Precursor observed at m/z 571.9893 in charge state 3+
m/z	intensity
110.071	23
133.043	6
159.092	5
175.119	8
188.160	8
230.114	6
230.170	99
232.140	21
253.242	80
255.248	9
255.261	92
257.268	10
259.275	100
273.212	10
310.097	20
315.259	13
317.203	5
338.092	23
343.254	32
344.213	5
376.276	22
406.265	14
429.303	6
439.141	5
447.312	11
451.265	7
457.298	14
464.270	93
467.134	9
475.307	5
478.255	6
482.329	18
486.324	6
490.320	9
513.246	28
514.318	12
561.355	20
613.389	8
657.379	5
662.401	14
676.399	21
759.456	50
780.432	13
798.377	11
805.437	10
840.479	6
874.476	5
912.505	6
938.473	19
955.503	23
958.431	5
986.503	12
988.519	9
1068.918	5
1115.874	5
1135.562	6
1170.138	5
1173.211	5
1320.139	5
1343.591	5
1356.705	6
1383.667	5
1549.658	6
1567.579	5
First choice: (tmt)-IRPEDDPTNAK(tmt)
Confidence: 0.99
Modified residues: a TMT 6/10/11-plex tag on the N-terminus and a TMT 6/10/11-plex tag on K11
Calculated monoisotopic mass: 1712.9463 Da
Precursor mass error: -0.1 ppm
Explained intensity: 30%
Cleavages seen: 7 of 10
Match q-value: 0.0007
Protein: Glutamate receptor, ionotropic, invertebrate (MGAL_10B009685, A0A8B6G384)
Peak annotations: 230.170 whole tag, 759.456 y5, 343.254 b1, 955.503 b6, 376.276 y1, 561.355 y3, 938.473 b6-NH3, 482.329 b2-NH3, 662.401 y4, 315.259 a1, 447.312 y2, 478.255 b6++, 840.479 b5, 429.303 y2-H2O, 874.476 y6

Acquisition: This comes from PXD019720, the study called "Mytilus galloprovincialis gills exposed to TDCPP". Organism: Mytilus galloprovincialis. Sample details: run type: fraction series; material: gills; mixed conditions: control, solvent control (acetone) and TDCPP 10 µg/L at 7 and 28 days; extract: high pH reversed-phase peptide fraction; fraction: fraction 3. Digestion of the proteins employed trypsin. Acquisition was done on LTQ Orbitrap Elite.